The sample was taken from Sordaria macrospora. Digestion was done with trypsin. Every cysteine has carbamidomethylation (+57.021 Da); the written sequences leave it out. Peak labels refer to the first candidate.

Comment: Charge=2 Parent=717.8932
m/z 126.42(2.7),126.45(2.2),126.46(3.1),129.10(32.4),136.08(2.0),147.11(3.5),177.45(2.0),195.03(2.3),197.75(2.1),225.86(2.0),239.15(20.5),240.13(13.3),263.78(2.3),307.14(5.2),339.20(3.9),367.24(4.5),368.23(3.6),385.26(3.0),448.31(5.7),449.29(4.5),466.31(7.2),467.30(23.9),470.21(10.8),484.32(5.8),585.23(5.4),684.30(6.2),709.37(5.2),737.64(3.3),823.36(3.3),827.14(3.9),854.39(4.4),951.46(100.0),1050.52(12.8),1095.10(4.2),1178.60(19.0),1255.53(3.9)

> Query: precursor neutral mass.
Taking the proton mass 1.00728 off the m/z and then multiplying by 2 gives 1433.772 Da.

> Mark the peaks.
m/z 147.11: y1
m/z 307.14: y2
m/z 470.21: y3
m/z 585.23: y4
m/z 684.30: y5
m/z 854.39: y7
m/z 951.46: y8
m/z 1050.52: y9
m/z 385.26: b3
m/z 484.32: b4
m/z 129.10: y1-18
m/z 239.15: b2-18
m/z 240.13: b2-17
m/z 367.24: b3-18
m/z 368.23: b3-17
m/z 466.31: b4-18
m/z 467.30: b4-17
m/z 709.37: parent-17^2+
m/z 136.08: Imm-Y

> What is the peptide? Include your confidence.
{"QKKVPGIVDYCK": "firm, 99%"}

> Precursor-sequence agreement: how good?
The error is +1.2 ppm, given a calculated m/z of 717.8923.

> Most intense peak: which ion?
The peak at m/z 951.46 is y8: the last 8 residues (PGIVDYCK), charge 1+.